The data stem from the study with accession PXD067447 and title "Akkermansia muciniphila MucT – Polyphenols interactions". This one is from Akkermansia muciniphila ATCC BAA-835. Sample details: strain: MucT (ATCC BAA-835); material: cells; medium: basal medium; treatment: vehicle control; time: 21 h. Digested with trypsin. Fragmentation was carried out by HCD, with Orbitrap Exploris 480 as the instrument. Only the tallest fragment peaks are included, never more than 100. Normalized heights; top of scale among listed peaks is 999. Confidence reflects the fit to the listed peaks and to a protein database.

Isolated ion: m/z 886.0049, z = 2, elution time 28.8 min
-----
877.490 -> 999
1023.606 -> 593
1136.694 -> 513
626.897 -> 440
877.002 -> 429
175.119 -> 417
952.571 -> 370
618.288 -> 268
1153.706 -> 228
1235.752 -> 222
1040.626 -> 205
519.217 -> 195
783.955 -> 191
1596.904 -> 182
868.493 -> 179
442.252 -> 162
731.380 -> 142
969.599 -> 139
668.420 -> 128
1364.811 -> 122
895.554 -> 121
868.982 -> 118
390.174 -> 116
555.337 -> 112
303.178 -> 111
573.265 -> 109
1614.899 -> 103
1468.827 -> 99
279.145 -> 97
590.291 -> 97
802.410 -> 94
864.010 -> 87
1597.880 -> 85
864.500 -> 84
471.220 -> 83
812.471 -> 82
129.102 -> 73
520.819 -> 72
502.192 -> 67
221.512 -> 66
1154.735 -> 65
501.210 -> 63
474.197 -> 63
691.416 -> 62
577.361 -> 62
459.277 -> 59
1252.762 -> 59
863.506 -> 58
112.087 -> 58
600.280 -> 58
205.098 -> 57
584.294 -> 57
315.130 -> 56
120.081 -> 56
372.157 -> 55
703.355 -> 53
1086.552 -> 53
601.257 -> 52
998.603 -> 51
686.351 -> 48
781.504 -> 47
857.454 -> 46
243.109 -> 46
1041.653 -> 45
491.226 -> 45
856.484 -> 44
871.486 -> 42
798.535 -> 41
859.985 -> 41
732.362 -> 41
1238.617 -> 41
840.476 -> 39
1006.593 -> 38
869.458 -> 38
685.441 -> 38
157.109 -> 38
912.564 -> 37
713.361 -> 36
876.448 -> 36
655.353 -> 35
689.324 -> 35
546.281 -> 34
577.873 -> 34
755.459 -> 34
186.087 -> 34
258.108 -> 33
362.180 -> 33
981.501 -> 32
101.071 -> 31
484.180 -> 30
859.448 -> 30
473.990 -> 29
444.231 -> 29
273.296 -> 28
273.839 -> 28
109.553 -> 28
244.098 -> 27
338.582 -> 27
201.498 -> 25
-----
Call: FGGQEVIAGNIIIRQR
Posterior probability: 99%
PTMs: none
Formula: C78H131N25O22
Share of listed intensity explained: 77%
Bonds covered: 14 of 15
Species: Akkermansia muciniphila
Order taken from the database: none
Identified fragments:
* 175.119 = y1
* 303.178 = y2
* 459.277 = y3
* 685.441 = y5
* 798.535 = y6
* 912.564 = y7
* 969.599 = y8
* 1040.626 = y9
* 520.819 = y9^2+
* 1153.706 = y10
* 577.361 = y10^2+
* 1252.762 = y11
* 626.897 = y11^2+
* 691.416 = y12^2+
* 755.459 = y13^2+
* 783.955 = y14^2+
* 812.471 = y15^2+
* 205.098 = b2
* 390.174 = b4
* 519.217 = b5
* 618.288 = b6
* 731.380 = b7
* 802.410 = b8
* 1086.552 = b11
* 1468.827 = b14
* 1596.904 = b15
* 157.109 = y1-H2O
* 442.252 = y3-NH3
* 555.337 = y4-NH3
* 668.420 = y5-NH3
* 781.504 = y6-NH3
* 895.554 = y7-NH3
* 952.571 = y8-NH3
* 1023.606 = y9-NH3
* 1136.694 = y10-NH3
* 1235.752 = y11-NH3
* 1364.811 = y12-NH3
* 501.210 = b5-H2O
* 502.192 = b5-NH3
* 600.280 = b6-H2O
* 601.257 = b6-NH3
* 713.361 = b7-H2O
* 362.180 = a4
* 491.226 = a5
* 590.291 = a6
* 877.002 = p-H2O^2+
* 877.490 = p-NH3^2+
* 186.087 = internal-GQ
* 243.109 = internal-GGQ
* 258.108 = internal-QE
* 315.130 = internal-GQE
* 101.071 = imm(Q)
* 112.087 = imm(R-NH3)
* 120.081 = imm(F)